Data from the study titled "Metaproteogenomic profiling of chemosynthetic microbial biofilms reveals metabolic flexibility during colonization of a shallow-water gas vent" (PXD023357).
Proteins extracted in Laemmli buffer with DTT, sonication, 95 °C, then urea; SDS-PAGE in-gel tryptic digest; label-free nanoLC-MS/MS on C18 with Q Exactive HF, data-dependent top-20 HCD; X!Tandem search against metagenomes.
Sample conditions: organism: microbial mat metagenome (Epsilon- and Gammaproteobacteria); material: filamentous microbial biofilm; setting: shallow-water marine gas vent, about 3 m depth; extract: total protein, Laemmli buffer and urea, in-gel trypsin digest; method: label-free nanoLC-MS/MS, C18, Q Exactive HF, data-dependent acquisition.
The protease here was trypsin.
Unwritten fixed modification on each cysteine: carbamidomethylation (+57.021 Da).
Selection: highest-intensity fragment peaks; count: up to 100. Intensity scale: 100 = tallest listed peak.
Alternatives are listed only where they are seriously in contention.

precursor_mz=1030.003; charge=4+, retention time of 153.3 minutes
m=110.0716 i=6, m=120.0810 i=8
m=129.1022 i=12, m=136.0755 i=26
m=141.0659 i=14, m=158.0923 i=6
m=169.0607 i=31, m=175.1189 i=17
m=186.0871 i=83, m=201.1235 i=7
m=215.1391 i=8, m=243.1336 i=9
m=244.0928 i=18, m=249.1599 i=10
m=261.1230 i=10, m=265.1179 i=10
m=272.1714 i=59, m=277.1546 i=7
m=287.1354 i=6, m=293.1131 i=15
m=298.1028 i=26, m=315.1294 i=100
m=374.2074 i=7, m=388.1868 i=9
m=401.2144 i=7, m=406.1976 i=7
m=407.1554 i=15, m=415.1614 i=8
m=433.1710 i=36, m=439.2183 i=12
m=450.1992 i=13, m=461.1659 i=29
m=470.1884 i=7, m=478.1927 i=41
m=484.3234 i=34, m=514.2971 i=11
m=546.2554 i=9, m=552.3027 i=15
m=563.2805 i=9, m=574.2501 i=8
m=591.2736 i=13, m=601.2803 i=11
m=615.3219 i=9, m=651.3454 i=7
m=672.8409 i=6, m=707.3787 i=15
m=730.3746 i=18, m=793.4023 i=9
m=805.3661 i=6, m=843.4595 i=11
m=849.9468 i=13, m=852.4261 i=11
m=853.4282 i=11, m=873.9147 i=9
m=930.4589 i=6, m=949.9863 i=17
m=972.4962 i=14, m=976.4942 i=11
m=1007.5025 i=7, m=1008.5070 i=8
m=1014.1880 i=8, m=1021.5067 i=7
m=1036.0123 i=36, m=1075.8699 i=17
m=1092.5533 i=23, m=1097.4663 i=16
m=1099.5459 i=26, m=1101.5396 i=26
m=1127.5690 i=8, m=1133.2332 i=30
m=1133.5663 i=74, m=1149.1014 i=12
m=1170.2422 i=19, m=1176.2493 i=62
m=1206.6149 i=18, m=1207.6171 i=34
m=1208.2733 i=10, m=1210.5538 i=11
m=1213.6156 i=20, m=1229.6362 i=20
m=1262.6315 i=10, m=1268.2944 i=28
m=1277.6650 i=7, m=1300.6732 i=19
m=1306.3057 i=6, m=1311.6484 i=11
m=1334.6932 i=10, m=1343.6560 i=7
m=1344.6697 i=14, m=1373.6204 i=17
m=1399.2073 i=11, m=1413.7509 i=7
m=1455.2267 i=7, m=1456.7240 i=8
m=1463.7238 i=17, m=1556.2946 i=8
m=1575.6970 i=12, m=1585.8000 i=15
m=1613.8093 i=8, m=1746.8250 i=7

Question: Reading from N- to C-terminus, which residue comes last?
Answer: R (arginine).

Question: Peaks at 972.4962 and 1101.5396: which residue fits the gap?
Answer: Gap of 129.0434 observed, consistent with residue mass 129.0426 for glutamate (E).

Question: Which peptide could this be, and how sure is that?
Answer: ANEYIETADAIEENKELLGDAELGDLAKEELSELEPR
Confidence: near certain
Not ruled out: none close

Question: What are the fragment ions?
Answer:
mz,ion
175.1189,y1
272.1714,y2
401.2144,y3
514.2971,y4
730.3746,y6
843.4595,y7
972.4962,y8
1101.5396,y9
1229.6362,y10
615.3219,y10++
1300.6732,y11
1413.7509,y12
707.3787,y12++
1585.8000,y14
793.4023,y14++
849.9468,y15++
949.9863,y17++
1007.5025,y18++
1036.0123,y19++
1092.5533,y20++
1149.1014,y21++
1213.6156,y22++
1277.6650,y23++
1334.6932,y24++
1399.2073,y25++
1463.7238,y26++
1075.8699,y29+++
1099.5459,y30+++
1133.2332,y31+++
1176.2493,y32+++
1268.2944,y34+++
186.0871,b2
315.1294,b3
478.1927,b4
591.2736,b5
1455.2267,y26-NH3++
169.0607,b2-NH3
298.1028,b3-NH3
461.1659,b4-NH3
574.2501,b5-NH3
158.0923,a2
287.1354,a3
450.1992,a4
563.2805,a5
201.1235,internal LS
215.1391,internal IE-CO
243.1336,internal IE
244.0928,internal NE
249.1599,internal YI-CO
265.1179,internal EY-CO
277.1546,internal YI
293.1131,internal EY
388.1868,internal EYI-H2O
406.1976,internal EYI
407.1554,internal NEY
136.0755,imm Y
1133.5663,y31+++ M+1

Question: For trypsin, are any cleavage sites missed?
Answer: Missed sites: 2, after K15 and K28.

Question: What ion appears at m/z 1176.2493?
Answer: The ion observed at m/z 1176.2493 is y32+++. It represents the last 32 residues (ETADAIEENKELLGDAELGDLAKEELSELEPR), charge 3+.